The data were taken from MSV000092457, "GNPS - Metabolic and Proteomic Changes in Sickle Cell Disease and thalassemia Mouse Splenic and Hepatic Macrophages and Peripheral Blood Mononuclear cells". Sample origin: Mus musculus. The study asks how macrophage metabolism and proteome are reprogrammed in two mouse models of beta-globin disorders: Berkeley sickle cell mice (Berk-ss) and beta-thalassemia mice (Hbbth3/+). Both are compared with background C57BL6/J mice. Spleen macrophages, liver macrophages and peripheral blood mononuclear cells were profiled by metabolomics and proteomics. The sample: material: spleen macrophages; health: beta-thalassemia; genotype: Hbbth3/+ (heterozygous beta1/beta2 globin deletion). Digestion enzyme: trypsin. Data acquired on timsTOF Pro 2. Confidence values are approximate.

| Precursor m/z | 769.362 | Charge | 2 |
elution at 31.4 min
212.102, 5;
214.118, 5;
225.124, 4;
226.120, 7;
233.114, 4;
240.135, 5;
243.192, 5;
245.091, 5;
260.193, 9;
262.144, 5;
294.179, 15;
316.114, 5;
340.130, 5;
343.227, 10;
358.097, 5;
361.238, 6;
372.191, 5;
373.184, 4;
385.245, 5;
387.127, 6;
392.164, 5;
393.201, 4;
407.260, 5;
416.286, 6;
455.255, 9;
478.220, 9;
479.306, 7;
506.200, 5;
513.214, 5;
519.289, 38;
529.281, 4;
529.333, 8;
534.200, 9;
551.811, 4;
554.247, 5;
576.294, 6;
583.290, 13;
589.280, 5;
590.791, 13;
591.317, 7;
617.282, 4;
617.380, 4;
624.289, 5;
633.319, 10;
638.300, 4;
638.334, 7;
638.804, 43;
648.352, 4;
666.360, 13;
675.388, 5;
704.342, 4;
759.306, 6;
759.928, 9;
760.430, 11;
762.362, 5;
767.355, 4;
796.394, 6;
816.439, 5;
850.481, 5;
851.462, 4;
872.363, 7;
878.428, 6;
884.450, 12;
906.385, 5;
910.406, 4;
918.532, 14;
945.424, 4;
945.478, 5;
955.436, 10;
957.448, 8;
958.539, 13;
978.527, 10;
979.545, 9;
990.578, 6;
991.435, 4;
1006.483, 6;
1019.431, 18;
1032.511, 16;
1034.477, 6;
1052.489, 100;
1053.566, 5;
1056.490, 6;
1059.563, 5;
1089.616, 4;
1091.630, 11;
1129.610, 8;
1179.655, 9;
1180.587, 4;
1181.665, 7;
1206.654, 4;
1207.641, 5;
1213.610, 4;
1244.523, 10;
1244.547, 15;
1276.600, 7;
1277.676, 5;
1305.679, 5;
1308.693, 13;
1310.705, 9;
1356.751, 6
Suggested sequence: C(pyrocam)TLKPC(cam)EFPQFK, probability 70%
Explained peaks:
y2+: 294.179
y4+: 519.289
y5+: 666.360
y7+: 955.436
y7++: 478.220
y8+: 1052.489
y9+: 1180.587
y9++: 590.791
b5+: 583.290
b7+: 872.363
b8+: 1019.431
b10+: 1244.547
y8-H2O+: 1034.477
y10-H2O++: 638.334
b3-H2O+: 340.130
a8+: 991.435
internal FPQ: 373.184
internal PC(cam)EF: 534.200